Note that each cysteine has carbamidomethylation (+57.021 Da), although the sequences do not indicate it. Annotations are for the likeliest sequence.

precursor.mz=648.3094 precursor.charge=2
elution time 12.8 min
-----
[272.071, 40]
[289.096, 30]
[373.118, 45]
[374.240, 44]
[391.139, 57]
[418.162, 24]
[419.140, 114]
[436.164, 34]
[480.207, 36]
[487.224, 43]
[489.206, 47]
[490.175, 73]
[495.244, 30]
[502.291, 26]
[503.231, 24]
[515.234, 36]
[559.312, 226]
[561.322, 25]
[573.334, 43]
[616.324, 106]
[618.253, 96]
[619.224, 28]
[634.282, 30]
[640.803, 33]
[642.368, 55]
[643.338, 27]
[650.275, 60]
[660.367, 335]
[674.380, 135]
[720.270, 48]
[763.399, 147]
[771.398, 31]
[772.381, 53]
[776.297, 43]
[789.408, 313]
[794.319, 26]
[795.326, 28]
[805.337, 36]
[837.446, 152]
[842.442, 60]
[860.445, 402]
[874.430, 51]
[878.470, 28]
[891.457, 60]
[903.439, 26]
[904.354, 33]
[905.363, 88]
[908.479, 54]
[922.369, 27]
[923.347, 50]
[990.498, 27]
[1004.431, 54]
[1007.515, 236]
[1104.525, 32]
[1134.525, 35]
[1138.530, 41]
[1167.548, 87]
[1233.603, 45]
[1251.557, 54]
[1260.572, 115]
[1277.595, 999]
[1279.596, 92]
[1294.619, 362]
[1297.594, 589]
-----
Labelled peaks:
y3 +VQK	374.240
y6 +TGQ	660.367
y7 +E	789.408
y8 +A	860.445
y9 +F	1007.515
y10 +C	1167.548
b2 +QC	289.096
b3 +F	436.164
b7	794.319
b8 +Q	922.369
y6-NH3	643.338
y7-H2O	771.398
y7-NH3	772.381
y8-H2O	842.442
b2-NH3	272.071
b3-NH3	419.140
b4-NH3	490.175
b6-NH3	720.270
b7-H2O	776.297
b8-H2O	904.354
Candidate sequences:
1. QCFAETGQVQK, 0.99
Molecular formula: C54H86N16O19S
Monoisotopic mass: 1294.5976 Da
Precursor mass error: +5.1 ppm
Matched intensity: 32%
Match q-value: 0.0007
Termini: one end was not made by the enzyme
Residues the ladder does not order: T6-G7, V9-K11

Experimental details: The biological source of the sample is Mus musculus. Conditions of this sample: extract: BONCAT-labelled protein enrichment (DBCO beads). Proteins were proteolysed with trypsin. Analysis was carried out on timsTOF Pro.